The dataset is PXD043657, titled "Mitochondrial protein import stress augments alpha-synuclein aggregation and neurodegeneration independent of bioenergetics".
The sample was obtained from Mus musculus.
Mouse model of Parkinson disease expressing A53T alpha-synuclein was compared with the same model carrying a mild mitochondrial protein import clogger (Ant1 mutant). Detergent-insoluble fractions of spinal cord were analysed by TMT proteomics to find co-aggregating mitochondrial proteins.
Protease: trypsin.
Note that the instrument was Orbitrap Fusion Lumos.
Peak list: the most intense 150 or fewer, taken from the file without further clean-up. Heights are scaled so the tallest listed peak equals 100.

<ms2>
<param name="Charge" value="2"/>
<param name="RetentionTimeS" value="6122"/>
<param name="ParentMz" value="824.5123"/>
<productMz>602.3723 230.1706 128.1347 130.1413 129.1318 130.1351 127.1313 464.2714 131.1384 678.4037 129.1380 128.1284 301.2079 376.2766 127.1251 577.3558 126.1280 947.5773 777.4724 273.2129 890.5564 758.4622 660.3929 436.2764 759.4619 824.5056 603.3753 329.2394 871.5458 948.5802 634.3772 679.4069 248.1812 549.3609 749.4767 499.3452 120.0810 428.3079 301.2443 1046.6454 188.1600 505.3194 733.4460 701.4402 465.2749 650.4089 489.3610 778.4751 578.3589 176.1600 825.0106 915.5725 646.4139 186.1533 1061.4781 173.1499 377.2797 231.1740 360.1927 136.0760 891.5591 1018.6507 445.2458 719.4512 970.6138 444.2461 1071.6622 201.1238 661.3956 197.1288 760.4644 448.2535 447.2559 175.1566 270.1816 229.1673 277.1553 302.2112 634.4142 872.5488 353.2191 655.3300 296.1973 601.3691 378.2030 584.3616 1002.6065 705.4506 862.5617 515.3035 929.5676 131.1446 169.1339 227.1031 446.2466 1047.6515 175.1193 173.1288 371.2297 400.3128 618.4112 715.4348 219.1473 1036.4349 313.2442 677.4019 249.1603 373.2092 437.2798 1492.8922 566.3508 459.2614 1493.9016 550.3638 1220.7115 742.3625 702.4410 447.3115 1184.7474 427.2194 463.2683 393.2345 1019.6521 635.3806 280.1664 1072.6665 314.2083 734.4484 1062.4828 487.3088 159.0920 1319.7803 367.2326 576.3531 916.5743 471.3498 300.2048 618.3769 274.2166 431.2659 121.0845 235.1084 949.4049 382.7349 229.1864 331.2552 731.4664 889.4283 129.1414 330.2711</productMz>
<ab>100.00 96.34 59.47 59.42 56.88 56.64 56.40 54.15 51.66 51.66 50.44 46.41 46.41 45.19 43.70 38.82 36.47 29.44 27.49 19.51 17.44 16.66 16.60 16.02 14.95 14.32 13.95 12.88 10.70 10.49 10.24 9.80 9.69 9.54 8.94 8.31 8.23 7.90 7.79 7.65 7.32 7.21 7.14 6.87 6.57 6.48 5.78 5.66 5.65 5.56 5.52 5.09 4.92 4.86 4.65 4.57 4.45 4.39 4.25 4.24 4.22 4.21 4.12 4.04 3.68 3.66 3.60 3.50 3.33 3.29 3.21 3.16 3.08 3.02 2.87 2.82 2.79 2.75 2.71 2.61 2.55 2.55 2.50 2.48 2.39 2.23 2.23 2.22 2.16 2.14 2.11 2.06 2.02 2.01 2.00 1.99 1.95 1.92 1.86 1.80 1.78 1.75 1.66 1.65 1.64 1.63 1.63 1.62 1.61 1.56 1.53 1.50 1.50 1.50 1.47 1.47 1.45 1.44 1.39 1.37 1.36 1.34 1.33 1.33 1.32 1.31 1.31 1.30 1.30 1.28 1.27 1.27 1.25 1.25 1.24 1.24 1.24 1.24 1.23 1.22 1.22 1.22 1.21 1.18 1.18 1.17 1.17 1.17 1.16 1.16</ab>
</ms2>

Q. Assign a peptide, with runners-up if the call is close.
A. (+229.16)-VVAFSPVTELK(+229.16) - 98%

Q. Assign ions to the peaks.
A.
y1 376.2766
y2 489.3610
y4 719.4512
y6 915.5725
y7 1002.6065
y9 1220.7115
y10 1319.7803
y10^2 660.3929
b1 329.2394
b2 428.3079
b3 499.3452
b4 646.4139
b5 733.4460
b7 929.5676
y4-H2O 701.4402
b5-H2O 715.4348
a1 301.2443
a2 400.3128
a3 471.3498
a5 705.4506
precursor^2 824.5056
imm F 120.0810
intact tag 230.1706
reporter 126.1280
reporter 127.1251
reporter 127.1313
reporter 128.1284
reporter 128.1347
reporter 129.1318
reporter 129.1380
reporter 129.1414
reporter 130.1351
reporter 130.1413
reporter 131.1384
reporter 131.1446
imm F+i 121.0845
intact tag+i 231.1740
y1+i 377.2797
y4-H2O+i 702.4410
b5+i 734.4484
precursor^2+i 825.0106
y6+i 916.5743
Probably co-isolated: (+229.16)-AYLTVLGVPEK(+229.16) (2+), giving b2 464.2714, y2 505.3194, b3 577.3558, y3 602.3723, b4 678.4037, y5 758.4622, b5 777.4724, y6 871.5458, b6 890.5564, b7 947.5773, y7 970.6138, b8 1046.6454, y8 1071.6622, y9 1184.7474